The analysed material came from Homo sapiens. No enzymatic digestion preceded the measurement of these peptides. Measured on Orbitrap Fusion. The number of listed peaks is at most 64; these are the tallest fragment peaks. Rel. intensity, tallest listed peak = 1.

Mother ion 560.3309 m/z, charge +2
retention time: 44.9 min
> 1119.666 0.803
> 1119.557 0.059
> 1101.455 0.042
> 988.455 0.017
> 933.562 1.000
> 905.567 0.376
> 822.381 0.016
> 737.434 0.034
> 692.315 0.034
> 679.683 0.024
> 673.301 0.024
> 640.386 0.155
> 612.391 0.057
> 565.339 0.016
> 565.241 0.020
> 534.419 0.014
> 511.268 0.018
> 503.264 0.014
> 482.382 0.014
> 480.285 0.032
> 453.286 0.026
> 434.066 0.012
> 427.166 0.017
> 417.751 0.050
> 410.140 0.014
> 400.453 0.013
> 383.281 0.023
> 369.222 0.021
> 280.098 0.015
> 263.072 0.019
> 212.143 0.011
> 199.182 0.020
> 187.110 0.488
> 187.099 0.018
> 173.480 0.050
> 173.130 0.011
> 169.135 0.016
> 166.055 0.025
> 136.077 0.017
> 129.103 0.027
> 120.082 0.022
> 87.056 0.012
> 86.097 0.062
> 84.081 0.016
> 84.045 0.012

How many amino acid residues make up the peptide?
Peptide length = 10 residues.

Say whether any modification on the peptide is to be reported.
No reportable modification.

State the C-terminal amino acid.
A, alanine.

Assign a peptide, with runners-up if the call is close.
LLRQEPPVPA
Certainty: 0.99
Other possibilities: none

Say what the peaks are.
imm E-18 84.045 | imm L/I 86.097 | y2 187.110 | a2 199.182 | b6(2+) 369.222 | b3 383.281 | b7(2+) 417.751 | y5 480.285 | internal RQEP 511.268 | a5 612.391 | b5 640.386 | b6 737.434 | a8 905.567 | b8 933.562 | parent 1119.666

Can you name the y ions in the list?
y2 and y5.